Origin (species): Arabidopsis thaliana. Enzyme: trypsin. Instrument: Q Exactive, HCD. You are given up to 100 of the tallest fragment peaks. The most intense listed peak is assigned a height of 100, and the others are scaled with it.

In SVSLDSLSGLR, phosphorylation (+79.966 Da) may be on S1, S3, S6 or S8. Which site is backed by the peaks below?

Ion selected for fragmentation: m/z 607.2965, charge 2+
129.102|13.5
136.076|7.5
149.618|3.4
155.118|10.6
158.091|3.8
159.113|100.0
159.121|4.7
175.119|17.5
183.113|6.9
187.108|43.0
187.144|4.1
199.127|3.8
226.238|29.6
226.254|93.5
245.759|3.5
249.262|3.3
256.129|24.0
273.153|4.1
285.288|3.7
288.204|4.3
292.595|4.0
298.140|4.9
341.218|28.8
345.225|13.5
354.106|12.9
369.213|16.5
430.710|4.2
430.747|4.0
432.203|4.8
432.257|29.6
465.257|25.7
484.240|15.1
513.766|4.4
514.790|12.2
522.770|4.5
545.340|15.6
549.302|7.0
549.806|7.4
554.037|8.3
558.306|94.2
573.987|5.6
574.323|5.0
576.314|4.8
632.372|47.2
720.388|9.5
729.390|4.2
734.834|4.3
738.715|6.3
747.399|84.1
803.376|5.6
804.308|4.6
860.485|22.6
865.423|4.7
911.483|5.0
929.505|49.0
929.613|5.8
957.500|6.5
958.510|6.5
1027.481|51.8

Result: site S3, SVS[Phospho]LDSLSGLR. The observation of b(2) at 187.108 and y(9) at 1027.481 is consistent with S3 and inconsistent with S1. What is seen for y(6) at 632.372, y(7) at 747.399 and y(8) at 860.485 fits S3 and does not fit S6. The observation of y(4) at 432.257, y(6) at 632.372 and y(7) at 747.399 is consistent with S3 and inconsistent with S8.

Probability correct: 99%
Assignments:
- y(1)-NH3, 158.091
- a(2), 159.113
- y(1), 175.119
- b(2), 187.108
- b(3)-H3PO4, 256.129
- y(2), 288.204
- y(3), 345.225
- b(3), 354.106
- b(4)-H3PO4, 369.213
- y(8)++, 430.747
- y(4), 432.257
- y(9)-H3PO4++, 465.257
- b(5)-H3PO4, 484.240
- y(10)-H3PO4++, 514.790
- y(5), 545.340
- precursor-H3PO4++, 558.306
- y(6), 632.372
- y(7)-H2O, 729.390
- y(7), 747.399
- y(8), 860.485
- y(9)-H3PO4, 929.505
- y(9), 1027.481